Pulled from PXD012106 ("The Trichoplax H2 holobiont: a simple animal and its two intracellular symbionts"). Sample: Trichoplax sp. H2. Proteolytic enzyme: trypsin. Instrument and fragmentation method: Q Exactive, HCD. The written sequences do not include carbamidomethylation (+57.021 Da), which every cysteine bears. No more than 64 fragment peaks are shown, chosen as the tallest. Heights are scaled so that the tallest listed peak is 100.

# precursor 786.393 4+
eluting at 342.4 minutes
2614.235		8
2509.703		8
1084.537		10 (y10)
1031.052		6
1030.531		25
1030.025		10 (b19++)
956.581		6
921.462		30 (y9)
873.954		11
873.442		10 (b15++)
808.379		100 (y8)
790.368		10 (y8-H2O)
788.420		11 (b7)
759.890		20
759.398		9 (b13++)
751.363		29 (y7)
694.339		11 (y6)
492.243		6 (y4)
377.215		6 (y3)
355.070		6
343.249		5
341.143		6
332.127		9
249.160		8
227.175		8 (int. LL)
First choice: KSDTKLDPDQIYLLDAGGQYLGGTTDTTR (0.90)
PTMs: none
Molecular formula: C135H216N36O50
Matched intensity: 68%
Bonds covered: 10 of 28
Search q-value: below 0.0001